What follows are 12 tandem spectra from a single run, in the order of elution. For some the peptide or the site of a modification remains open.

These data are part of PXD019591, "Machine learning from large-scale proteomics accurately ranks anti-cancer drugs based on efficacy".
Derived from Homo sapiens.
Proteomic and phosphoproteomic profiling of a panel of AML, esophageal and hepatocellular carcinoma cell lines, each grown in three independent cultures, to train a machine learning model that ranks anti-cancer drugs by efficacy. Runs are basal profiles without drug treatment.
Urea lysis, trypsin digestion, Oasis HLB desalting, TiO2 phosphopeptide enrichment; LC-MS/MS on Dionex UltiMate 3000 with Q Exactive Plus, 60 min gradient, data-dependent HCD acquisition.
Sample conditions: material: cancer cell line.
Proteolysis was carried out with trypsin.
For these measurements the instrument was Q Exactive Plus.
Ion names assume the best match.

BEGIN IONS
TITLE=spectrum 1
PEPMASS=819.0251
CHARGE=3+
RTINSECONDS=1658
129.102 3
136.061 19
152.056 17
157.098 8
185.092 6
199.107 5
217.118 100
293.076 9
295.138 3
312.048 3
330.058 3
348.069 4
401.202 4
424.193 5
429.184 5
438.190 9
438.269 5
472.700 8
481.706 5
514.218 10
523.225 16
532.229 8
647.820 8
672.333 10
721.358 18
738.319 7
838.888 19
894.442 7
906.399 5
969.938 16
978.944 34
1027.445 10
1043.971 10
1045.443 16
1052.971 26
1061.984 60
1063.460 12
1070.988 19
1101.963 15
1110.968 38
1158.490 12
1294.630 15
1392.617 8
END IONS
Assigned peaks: 157.098 a2+ | 185.092 b2+ | 199.107 y2-H2O+ | 217.118 y2+ | 295.138 b3-H2O+ | 401.202 y4+ | 429.184 b8-H2O++ | 438.190 b8++ | 472.700 b9-H2O++ | 481.706 b9++ | 514.218 b5+ | 523.225 b10-H2O++ | 532.229 b10++ | 647.820 y13-H3PO4++ | 738.319 b7+ | 838.888 b16++ | 978.944 b19-H3PO4++ | 1045.443 b10-H2O+ | 1063.460 b10+ | 1070.988 b21-H3PO4++ | 1110.968 b21-H2O++ | 1294.630 y13-H3PO4+ | 1392.617 y13+
Leading candidate: SPQNSHSHSTPSSSVRPNS[Phospho]PSPT
Confidence: 0.85
Molecular formula: C96H152N33O41P

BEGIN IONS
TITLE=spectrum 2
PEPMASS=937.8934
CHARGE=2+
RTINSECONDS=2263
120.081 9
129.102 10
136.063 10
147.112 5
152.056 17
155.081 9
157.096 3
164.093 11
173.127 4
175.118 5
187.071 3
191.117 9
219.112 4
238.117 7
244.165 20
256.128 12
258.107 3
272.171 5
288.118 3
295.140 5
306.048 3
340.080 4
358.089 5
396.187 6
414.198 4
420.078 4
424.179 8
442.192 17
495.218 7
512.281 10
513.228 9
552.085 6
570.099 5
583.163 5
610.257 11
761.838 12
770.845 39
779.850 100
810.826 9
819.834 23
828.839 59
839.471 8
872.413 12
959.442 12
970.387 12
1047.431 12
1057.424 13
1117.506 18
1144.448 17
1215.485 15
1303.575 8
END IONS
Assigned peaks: 120.081 immonium F | 129.102 y1-H2O+ | 147.112 y1+ | 155.081 PG internal | 187.071 GE internal | 191.117 a2+ | 219.112 b2+ | 238.117 PGT-H2O internal | 244.165 y2+ | 256.128 PGT internal | 258.107 GEA internal | 288.118 TGE internal | 442.192 PGTGE internal | 512.281 y5-H3PO4+ | 513.228 PGTGEA internal | 610.257 y5+ | 779.850 y17-H3PO4++ | 819.834 y17-H2O++ | 828.839 y17++ | 872.413 y9-H3PO4+ | 959.442 y10-H3PO4+ | 970.387 y9+ | 1057.424 y10+ | 1117.506 y12-H3PO4+ | 1144.448 y11+ | 1215.485 y12+ | 1303.575 y14-H3PO4+
Leading candidate: AFPGTGEASSGSTDAQS[Phospho]PK
Confidence: 0.99
Molecular formula: C74H116N21O34P

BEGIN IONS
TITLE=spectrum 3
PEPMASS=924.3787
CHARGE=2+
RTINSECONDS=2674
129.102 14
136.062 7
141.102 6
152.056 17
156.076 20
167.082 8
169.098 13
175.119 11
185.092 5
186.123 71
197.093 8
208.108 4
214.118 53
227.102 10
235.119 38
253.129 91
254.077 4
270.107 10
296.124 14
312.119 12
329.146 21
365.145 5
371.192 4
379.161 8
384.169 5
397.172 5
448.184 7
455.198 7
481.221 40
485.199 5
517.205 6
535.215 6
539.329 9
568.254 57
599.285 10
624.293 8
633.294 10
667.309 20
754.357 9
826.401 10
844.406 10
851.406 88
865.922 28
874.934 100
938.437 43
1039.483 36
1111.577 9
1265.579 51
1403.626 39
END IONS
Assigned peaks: 156.076 y1+ | 167.082 SP-H2O internal | 185.092 SP internal | 186.123 a2+ | 197.093 b2-NH3+ | 214.118 b2+ | 227.102 PE internal | 235.119 y2-H2O+ | 253.129 y2+ | 312.119 b3-NH3+ | 329.146 b3+ | 371.192 SPSV internal | 384.169 y3+ | 481.221 y4+ | 485.199 b5-H3PO4+ | 568.254 y5+ | 599.285 PSVSPM internal | 624.293 y12-H2O++ | 633.294 y12++ | 754.357 y7+ | 851.406 y8+ | 938.437 y9+ | 1039.483 y10+ | 1265.579 y12+
Leading candidate: NVDSS[Phospho]PETSPSVSPMPH
Confidence: 0.80
Lower-ranked matches: NVDS[Phospho]SPETSPSVSPMPH (confidence 0.15)

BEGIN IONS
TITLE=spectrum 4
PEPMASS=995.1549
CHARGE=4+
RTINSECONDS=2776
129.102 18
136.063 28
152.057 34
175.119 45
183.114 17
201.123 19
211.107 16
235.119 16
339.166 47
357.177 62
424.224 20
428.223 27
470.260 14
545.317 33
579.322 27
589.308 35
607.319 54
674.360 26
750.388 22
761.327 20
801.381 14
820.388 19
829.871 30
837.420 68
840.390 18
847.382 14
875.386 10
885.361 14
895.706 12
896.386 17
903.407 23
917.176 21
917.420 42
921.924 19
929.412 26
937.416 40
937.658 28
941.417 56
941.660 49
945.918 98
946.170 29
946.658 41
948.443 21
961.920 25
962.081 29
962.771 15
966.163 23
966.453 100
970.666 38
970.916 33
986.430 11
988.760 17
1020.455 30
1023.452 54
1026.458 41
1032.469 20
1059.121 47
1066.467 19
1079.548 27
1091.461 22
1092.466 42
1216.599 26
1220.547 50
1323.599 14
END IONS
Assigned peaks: 175.119 y1+ | 201.123 a2+ | 211.107 b2-H2O+ | 339.166 b3-H2O+ | 357.177 b3+ | 470.260 b4+ | 545.317 y4+ | 579.322 a5+ | 589.308 b5-H2O+ | 607.319 b5+ | 674.360 y5+ | 801.381 b7-H2O+ | 820.388 y6-NH3+ | 829.871 y13-H3PO4++ | 837.420 y6+ | 903.407 y14-H3PO4++ | 970.666 precursor-H3PO4++++ | 970.916 precursor-H3PO4++++ 13C | 1079.548 y8+
Leading candidate: EVQIHPDS[Phospho]DQIS[Phospho]GLHGNSFHS[Phospho]EDEIEYENQKR
Confidence: 0.55
Lower-ranked matches: EVQIHPDS[Phospho]DQISGLHGNS[Phospho]FHS[Phospho]EDEIEYENQKR (confidence 0.15); EVQIHPDSDQIS[Phospho]GLHGNS[Phospho]FHS[Phospho]EDEIEYENQKR (confidence 0.15)

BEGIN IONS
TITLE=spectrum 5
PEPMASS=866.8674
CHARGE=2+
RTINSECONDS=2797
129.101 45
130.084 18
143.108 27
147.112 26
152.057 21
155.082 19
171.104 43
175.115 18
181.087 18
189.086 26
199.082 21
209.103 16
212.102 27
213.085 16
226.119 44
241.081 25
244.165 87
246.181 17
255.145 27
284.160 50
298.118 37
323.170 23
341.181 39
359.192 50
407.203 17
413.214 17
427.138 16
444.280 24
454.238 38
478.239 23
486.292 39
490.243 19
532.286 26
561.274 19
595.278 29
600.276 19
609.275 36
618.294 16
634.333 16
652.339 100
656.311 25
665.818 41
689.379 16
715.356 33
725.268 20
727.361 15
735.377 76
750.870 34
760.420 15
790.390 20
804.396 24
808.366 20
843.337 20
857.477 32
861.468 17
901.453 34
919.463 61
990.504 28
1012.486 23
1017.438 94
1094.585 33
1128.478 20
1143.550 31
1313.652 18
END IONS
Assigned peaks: 129.101 y1-H2O+ | 130.084 y1-NH3+ | 147.112 y1+ | 244.165 y2+ | 444.280 y4+ | 665.818 y13-NH3++ | 689.379 y7+ | 760.420 y8+ | 861.468 y9+ | 990.504 y10+
Leading candidate: MS[Phospho]SDLEETAGSTSIPK
Confidence: 0.55
Lower-ranked matches: MSS[Phospho]DLEETAGSTSIPK (confidence 0.35)

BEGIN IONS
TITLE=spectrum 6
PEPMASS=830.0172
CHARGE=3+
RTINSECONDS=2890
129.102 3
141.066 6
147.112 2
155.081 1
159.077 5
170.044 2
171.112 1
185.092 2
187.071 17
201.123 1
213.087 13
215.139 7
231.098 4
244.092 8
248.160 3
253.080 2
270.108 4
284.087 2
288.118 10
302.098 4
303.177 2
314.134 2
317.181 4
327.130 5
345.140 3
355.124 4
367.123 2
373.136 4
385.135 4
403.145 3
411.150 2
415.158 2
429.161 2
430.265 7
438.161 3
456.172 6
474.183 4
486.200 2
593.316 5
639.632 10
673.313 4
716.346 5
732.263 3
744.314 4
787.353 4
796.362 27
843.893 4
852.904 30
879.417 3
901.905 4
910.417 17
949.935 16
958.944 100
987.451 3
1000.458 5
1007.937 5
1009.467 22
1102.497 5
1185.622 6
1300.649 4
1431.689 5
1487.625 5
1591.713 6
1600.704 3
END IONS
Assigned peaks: 129.102 y1-H2O+ | 147.112 y1+ | 159.077 a2+ | 185.092 PD-CO internal | 187.071 b2+ | 213.087 PD internal | 231.098 ET internal | 244.092 b3+ | 248.160 y2+ | 270.108 GET-H2O internal | 284.087 DGE-H2O internal | 288.118 GET internal | 302.098 DGE internal | 314.134 TPD internal | 317.181 y3-H3PO4+ | 345.140 a4+ | 355.124 b4-H2O+ | 373.136 b4+ | 403.145 DGET internal | 415.158 y3+ | 430.265 y4-H3PO4+ | 456.172 b5-H2O+ | 474.183 b5+ | 486.200 PDIC[Carbamidomethyl] internal | 593.316 y10-H3PO4++ | 716.346 y12-H3PO4++ | 796.362 y13-H3PO4++ | 852.904 y14-H3PO4++ | 910.417 y15-H3PO4++ | 958.944 y16-H3PO4++ | 1007.937 y16++ | 1009.467 y17-H3PO4++ | 1102.497 y19-H3PO4++ | 1185.622 y10-H3PO4+ | 1300.649 y11-H3PO4+ | 1431.689 y12-H3PO4+ | 1591.713 y13-H3PO4+
Leading candidate: ADGETPDIC[Carbamidomethyl]MDNIRENEIS[Phospho]TK
Confidence: 0.95
Molecular formula: C96H159N28O43PS2

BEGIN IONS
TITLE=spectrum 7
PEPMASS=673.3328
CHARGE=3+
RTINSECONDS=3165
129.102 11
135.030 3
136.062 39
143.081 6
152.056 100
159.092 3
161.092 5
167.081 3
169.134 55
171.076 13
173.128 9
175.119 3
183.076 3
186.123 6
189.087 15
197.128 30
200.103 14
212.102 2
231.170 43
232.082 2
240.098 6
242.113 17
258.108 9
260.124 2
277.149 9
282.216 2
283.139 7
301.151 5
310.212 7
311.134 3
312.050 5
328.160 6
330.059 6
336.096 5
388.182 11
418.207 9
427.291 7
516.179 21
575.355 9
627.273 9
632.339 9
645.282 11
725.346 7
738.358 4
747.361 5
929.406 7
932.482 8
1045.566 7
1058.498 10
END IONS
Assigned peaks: 161.092 a2+ | 171.076 b2-H2O+ | 189.087 b2+ | 231.170 y2+ | 242.113 b3-H2O+ | 260.124 b3+ | 283.139 TAQ-H2O internal | 301.151 TAQ internal | 310.212 PVI internal | 328.160 AQQ internal | 336.096 PAS[Phospho] internal | 388.182 b4+ | 427.291 y4+ | 627.273 b6-H2O+ | 645.282 b6+ | 747.361 b15-H3PO4++
Leading candidate: STAQQELDGKPAS[Phospho]PTPVIV
Confidence: 0.75
Lower-ranked matches: STAQQELDGKPASPT[Phospho]PVIV (confidence 0.15)

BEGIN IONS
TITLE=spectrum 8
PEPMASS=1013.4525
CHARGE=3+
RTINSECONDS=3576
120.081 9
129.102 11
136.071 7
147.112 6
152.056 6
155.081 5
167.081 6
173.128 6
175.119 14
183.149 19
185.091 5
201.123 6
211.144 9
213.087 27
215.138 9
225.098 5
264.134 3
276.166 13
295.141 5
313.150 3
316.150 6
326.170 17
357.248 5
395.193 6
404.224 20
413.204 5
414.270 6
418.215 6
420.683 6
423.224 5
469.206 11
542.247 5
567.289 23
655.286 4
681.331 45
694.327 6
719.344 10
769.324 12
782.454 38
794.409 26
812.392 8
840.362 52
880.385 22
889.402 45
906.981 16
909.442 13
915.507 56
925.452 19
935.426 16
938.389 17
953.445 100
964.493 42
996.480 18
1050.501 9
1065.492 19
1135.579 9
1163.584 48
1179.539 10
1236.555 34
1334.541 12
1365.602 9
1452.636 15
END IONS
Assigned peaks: 120.081 immonium F | 155.081 GP internal | 173.128 LS-CO internal | 175.119 y1+ | 183.149 IP-CO internal | 185.091 PD-CO internal | 201.123 LS internal | 211.144 IP internal | 213.087 PD internal | 276.166 y2+ | 316.150 DLS internal | 326.170 IPD internal | 404.224 y3+ | 413.204 PDLS internal | 420.683 b8++ | 423.224 PIPD internal | 542.247 PDLSE internal | 567.289 y4+ | 655.286 b6+ | 681.331 y5+ | 769.324 b7+ | 794.409 y6+ | 840.362 b8+ | 889.402 y16-H3PO4++ | 909.442 y7+ | 925.452 a9+ | 935.426 b9-H2O+ | 938.389 y16++ | 953.445 b9+ | 996.480 y8+ | 1050.501 b10+ | 1065.492 y9-H3PO4+ | 1163.584 b11+ | 1334.541 y11+ | 1365.602 y12-H3PO4+ | 1452.636 y13-H3PO4+
Leading candidate: SFHGPENAIPIPDLSEGNS[Phospho]SDINYQTR
Confidence: 0.90
Lower-ranked matches: SFHGPENAIPIPDLSEGNSS[Phospho]DINYQTR (confidence 0.05)
Molecular formula: C127H193N36O49P

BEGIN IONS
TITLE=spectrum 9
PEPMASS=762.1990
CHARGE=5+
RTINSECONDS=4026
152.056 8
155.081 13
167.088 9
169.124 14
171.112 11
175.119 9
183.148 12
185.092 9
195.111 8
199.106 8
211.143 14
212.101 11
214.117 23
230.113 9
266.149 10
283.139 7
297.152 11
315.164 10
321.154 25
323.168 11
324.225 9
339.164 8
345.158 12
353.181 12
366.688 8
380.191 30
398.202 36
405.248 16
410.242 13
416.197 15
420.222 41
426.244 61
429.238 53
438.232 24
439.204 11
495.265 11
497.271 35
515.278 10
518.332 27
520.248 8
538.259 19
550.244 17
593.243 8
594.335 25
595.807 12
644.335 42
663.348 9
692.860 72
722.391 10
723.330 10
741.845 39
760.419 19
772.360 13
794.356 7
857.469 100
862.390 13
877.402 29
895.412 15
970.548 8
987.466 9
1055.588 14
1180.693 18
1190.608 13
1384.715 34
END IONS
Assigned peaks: no ion series assigned
Leading candidate: no peptide assigned

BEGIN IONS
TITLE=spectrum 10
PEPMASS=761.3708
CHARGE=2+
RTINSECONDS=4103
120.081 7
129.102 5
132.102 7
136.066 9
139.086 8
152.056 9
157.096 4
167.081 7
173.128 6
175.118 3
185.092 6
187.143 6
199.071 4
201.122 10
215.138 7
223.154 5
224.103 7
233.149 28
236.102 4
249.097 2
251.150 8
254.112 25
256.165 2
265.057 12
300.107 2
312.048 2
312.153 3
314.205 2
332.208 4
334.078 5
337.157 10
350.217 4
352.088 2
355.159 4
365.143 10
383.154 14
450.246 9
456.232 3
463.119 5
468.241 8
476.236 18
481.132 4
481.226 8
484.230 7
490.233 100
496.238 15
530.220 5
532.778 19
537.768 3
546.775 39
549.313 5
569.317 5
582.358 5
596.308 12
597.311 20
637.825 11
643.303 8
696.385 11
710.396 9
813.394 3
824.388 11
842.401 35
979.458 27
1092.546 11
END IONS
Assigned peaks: 120.081 immonium F | 132.102 y1+ | 157.096 PS-CO internal | 167.081 b2-H3PO4+ | 173.128 VT-CO internal | 185.092 PS internal | 201.122 VT internal | 215.138 y2-H2O+ | 223.154 HI-CO internal | 233.149 y2+ | 251.150 HI internal | 254.112 b3-H3PO4+ | 265.057 b2+ | 314.205 y3-H2O+ | 334.078 b3-H2O+ | 350.217 HIV internal | 352.088 b3+ | 383.154 b4-H3PO4+ | 450.246 AQHI internal | 463.119 b4-H2O+ | 481.132 b4+ | 484.230 FAQH internal | 490.233 b9-H3PO4++ | 496.238 b5-H3PO4+ | 530.220 b9-H2O++ | 546.775 b10-H3PO4++ | 582.358 y5+ | 596.308 b11-H3PO4++ | 643.303 b6-H3PO4+ | 842.401 b8-H3PO4+ | 979.458 b9-H3PO4+ | 1092.546 b10-H3PO4+
Leading candidate: S[Phospho]PSELFAQHIVTI
Confidence: 0.98
Molecular formula: C66H105N16O23P

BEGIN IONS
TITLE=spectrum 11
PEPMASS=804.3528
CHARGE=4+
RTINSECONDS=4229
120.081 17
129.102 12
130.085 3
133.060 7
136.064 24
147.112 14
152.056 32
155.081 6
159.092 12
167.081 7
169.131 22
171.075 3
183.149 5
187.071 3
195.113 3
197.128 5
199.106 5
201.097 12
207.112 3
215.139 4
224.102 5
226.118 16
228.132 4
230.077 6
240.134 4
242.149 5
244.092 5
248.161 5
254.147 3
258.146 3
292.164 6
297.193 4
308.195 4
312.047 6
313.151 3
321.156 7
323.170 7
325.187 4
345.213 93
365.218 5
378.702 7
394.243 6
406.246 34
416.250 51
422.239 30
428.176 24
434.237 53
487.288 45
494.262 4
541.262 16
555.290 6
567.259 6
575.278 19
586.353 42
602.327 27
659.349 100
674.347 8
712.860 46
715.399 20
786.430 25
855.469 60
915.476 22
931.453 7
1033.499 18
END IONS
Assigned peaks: 129.102 y1-H2O+ | 130.085 y1-NH3+ | 147.112 y1+ | 155.081 GP internal | 195.113 PP internal | 197.128 PV internal | 199.106 PT internal | 215.139 IT internal | 224.102 b3-H3PO4+ | 226.118 PAG internal | 240.134 AAP internal | 242.149 VAA internal | 244.092 QD internal | 248.161 y2+ | 254.147 GPV internal | 308.195 PPL internal | 313.151 PSQ internal | 321.156 b4-H3PO4+ | 323.170 PAGP internal | 325.187 AGPV internal | 345.213 y3+ | 416.250 y4+ | 422.239 PAGPV internal | 428.176 PSQD internal | 434.237 b5-H3PO4+ | 487.288 y5+ | 541.262 PSQDI internal | 586.353 y6+ | 602.327 b7-H3PO4+ | 659.349 b8-H3PO4+ | 715.399 y7+ | 786.430 y8+ | 855.469 b10-H3PO4+ | 915.476 y9+
Leading candidate: GS[Phospho]PPLPAGPVPSQDITLS[Phospho]S[Phospho]EEEAEVAAPTK
Confidence: 0.30
Lower-ranked matches: GS[Phospho]PPLPAGPVPS[Phospho]QDITLS[Phospho]SEEEAEVAAPTK (confidence 0.20); GS[Phospho]PPLPAGPVPSQDIT[Phospho]LSS[Phospho]EEEAEVAAPTK (confidence 0.15); GS[Phospho]PPLPAGPVPSQDIT[Phospho]LS[Phospho]SEEEAEVAAPTK (confidence 0.15)

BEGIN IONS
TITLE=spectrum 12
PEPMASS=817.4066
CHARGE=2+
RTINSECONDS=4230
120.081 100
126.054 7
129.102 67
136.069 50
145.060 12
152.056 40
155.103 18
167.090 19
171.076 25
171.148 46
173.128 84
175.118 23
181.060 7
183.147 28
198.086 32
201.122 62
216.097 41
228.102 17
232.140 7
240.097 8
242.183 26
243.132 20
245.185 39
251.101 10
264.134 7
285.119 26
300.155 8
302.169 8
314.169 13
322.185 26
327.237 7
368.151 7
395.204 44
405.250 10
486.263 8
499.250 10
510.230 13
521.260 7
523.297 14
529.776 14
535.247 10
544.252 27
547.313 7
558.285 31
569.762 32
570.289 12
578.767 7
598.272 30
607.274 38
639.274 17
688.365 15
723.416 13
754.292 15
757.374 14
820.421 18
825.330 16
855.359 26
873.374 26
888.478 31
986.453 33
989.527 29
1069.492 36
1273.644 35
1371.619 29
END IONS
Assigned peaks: 120.081 immonium F | 198.086 SGA-H2O internal | 216.097 SGA internal | 242.183 b2+ | 245.185 y2+ | 302.169 SLT internal | 535.247 b9-H2O++ | 544.252 b9++ | 547.313 y6+ | 578.767 b10-H2O++ | 607.274 b11-H2O++ | 639.274 b5-H2O+ | 688.365 b6-H3PO4+ | 855.359 b7-H2O+ | 873.374 b7+ | 888.478 b8-H3PO4+ | 986.453 b8+ | 989.527 b9-H3PO4+ | 1069.492 b9-H2O+ | 1371.619 b13-H2O+
Leading candidate: KLSFT[Phospho]ESLTSGASLL
Confidence: 0.50
Lower-ranked matches: KLS[Phospho]FTESLTSGASLL (confidence 0.35)